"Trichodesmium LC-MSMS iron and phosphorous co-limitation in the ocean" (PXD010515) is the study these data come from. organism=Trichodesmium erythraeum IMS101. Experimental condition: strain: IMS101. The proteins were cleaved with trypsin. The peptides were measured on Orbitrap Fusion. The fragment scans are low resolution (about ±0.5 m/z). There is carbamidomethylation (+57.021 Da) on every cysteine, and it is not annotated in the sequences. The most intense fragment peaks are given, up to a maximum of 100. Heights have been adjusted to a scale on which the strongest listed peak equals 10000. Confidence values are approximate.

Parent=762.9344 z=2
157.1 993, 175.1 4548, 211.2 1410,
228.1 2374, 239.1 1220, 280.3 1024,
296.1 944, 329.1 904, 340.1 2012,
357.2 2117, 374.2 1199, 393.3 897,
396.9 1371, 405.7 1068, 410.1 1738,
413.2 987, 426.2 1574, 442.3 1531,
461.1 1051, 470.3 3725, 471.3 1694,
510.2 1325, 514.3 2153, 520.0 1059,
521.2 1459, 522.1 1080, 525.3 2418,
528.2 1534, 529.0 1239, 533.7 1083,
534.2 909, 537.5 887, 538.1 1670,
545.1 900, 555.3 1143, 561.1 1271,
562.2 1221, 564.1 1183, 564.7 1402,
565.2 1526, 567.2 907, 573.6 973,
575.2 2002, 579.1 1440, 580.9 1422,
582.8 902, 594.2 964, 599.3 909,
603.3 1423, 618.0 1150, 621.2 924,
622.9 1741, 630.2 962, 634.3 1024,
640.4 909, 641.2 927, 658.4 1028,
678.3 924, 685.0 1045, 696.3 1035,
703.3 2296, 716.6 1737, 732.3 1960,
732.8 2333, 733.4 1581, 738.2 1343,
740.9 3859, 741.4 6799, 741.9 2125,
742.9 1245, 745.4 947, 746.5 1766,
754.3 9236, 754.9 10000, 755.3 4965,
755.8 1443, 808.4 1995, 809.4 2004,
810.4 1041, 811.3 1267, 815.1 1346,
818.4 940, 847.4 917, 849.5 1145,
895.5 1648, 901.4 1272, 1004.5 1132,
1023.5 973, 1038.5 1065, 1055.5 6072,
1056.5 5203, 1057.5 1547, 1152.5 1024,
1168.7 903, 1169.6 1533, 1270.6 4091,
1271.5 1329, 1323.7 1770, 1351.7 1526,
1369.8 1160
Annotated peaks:
157.1	y1-H2O
175.1	y1
228.1	a2
239.1	b2-NH3
329.1	a3
340.1	b3-NH3
357.2	b3
374.2	y3
442.3	a4
470.3	b4
528.2	y9++
567.2	b5
603.3	y5
678.3	b6-NH3
685.0	y12++
754.3	precursor-H2O++
754.9	precursor-NH3++
809.4	b7
810.4	b7 isotope
1023.5	b9
1038.5	y9-NH3
1055.5	y9
1168.7	y10
1351.7	y12-NH3
Leading candidate: RVTLPQNLTQAQR (confident)
Modified residues: none; Mass error: +0.7 ppm; Matched intensity: 33%; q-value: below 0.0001; Protein: 6-phosphogluconate dehydrogenase, decarboxylating (Tery_1834, Q114I4); Location: 435-447; Species: Trichodesmium erythraeum